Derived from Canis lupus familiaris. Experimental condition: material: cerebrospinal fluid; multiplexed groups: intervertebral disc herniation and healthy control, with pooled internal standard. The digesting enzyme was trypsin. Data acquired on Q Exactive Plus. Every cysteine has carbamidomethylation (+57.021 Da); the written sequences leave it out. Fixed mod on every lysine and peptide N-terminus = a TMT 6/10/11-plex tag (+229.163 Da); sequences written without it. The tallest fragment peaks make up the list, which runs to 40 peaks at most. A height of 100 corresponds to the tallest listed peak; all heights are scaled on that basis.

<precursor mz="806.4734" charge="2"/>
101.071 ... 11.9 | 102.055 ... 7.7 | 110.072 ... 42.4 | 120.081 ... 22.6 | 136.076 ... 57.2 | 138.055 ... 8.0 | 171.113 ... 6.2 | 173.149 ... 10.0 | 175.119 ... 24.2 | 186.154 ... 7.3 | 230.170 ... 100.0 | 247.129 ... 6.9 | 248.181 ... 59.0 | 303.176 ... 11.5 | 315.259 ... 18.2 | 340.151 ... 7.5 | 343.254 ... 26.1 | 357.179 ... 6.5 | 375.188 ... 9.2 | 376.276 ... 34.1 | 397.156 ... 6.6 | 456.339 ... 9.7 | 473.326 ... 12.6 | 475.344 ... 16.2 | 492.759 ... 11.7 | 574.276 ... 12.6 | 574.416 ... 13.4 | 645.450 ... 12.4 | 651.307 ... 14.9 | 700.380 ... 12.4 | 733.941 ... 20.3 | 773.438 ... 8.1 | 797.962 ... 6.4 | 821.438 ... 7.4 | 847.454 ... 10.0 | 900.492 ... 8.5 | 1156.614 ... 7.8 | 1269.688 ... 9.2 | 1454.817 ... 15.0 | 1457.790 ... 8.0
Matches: {"LLQQGLAQVEAGR": "strong, 90%"}
PTMs: only the fixed ones | Chemical formula: C67[13C]4H123N20[15N]O21 | Monoisotopic mass: 1610.9307 Da | Precursor mass error: +1.0 ppm | Protein: VGF nerve growth factor inducible (VGF, A0A8I3MBU3) | Position in protein: 297-309 | Organism: Canis lupus
Identified fragments:
101.071 ... 11.9 [imm. Q] | 102.055 ... 7.7 [imm. E] | 110.072 ... 42.4 [unknown] | 120.081 ... 22.6 [unknown] | 136.076 ... 57.2 [unknown] | 138.055 ... 8.0 [unknown] | 171.113 ... 6.2 [unknown] | 173.149 ... 10.0 [unknown] | 175.119 ... 24.2 [y1] | 186.154 ... 7.3 [unknown] | 230.170 ... 100.0 [tag ion] | 247.129 ... 6.9 [unknown] | 248.181 ... 59.0 [unknown] | 303.176 ... 11.5 [y3] | 315.259 ... 18.2 [a1] | 340.151 ... 7.5 [unknown] | 343.254 ... 26.1 [b1] | 357.179 ... 6.5 [y7-NH3^2] | 375.188 ... 9.2 [unknown] | 376.276 ... 34.1 [unknown] | 397.156 ... 6.6 [unknown] | 456.339 ... 9.7 [b2] | 473.326 ... 12.6 [unknown] | 475.344 ... 16.2 [unknown] | 492.759 ... 11.7 [unknown] | 574.276 ... 12.6 [unknown] | 574.416 ... 13.4 [unknown] | 645.450 ... 12.4 [unknown] | 651.307 ... 14.9 [unknown] | 700.380 ... 12.4 [unknown] | 733.941 ... 20.3 [unknown] | 773.438 ... 8.1 [unknown] | 797.962 ... 6.4 [p-NH3^2] | 821.438 ... 7.4 [unknown] | 847.454 ... 10.0 [unknown] | 900.492 ... 8.5 [y9] | 1156.614 ... 7.8 [y11] | 1269.688 ... 9.2 [y12] | 1454.817 ... 15.0 [unknown] | 1457.790 ... 8.0 [unknown]